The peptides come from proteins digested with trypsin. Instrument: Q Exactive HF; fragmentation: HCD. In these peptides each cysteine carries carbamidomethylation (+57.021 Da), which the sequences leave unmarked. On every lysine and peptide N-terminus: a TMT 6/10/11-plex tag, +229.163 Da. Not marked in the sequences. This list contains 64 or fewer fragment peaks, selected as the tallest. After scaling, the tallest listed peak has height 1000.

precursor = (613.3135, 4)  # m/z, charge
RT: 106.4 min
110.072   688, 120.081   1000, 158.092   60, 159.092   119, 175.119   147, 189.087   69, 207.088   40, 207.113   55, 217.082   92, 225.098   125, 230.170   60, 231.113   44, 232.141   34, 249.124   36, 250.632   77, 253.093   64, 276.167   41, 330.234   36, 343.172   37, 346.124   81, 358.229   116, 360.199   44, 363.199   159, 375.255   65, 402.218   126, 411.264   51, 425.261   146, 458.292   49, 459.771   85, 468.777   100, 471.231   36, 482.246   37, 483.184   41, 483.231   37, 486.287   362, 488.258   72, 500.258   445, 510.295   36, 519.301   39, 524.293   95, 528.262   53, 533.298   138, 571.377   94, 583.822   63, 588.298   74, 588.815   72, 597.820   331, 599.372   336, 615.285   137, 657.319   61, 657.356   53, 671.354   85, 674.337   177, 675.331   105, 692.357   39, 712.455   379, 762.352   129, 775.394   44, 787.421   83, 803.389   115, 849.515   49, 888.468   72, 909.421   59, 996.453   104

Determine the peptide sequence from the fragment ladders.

The precursor, m/z 613.3135 with charge state 4+, has neutral mass 2449.225 Da.

The y ions, taken from the C-terminus, build up from water plus a proton (19.018):
y1 175.119: +156.101 = R
y2 276.167: +101.048 = T
y3 363.199: +87.032 = S
y4 500.258: +137.059 = H
y5 615.285: +115.027 = D
y6 762.352: +147.067 = F
y7 909.421: +147.069 = F
y8 996.453: +87.032 = S
Last y -> MH+ (whole peptide): 1453.78 = a gap, left open

b ions, from the N-terminus, starting at a proton (1.007):
b1 358.229: +357.222 = Q with the terminal +229.16
b2 486.287: +128.058 = Q
b3 599.372: +113.085 = L/I
b4 712.455: +113.083 = L/I
b5 849.515: +137.060 = H

Joining the ladders at b 849.515 and y 996.453: 605.27 = a gap, left open

Result: QQLLH<605.27>SFFDHSTR, incomplete where a mass is shown. L is written for L/I.

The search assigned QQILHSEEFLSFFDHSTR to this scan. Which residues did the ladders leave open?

605.27 Da is SEEFL, whose residues add up to 605.270.
Whole peptide: calculated 2449.223 Da, measured 2449.225.

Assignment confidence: very high
Explained peaks:
120.081 → immonium F
110.072 → immonium H
500.258 → y(4)
712.455 → b(4)
486.287 → b(2)
599.372 → b(3)
597.820 → b(8)(2+)
363.199 → y(3)
175.119 → y(1)
425.261 → b(5)(2+)
533.298 → b(7)(2+)
615.285 → y(5)
762.352 → y(6)
225.098 → HS internal
358.229 → b(1)
996.453 → y(8)
468.777 → b(6)(2+)
524.293 → b(7)-H2O(2+)
571.377 → a(3)
217.082 → SE internal
671.354 → b(9)(2+)
459.771 → b(6)-H2O(2+)
346.124 → SEE internal
250.632 → y(4)(2+)
588.815 → b(8)-H2O(2+)
189.087 → ST internal
253.093 → DH internal
230.170 → whole tag
158.092 → y(1)-NH3
909.421 → y(7)
458.292 → a(2)
849.515 → b(5)
483.184 → HSEE internal
276.167 → y(2)
207.088 → HS-H2O internal
483.231 → y(4)-NH3
482.246 → y(4)-H2O
330.234 → a(1)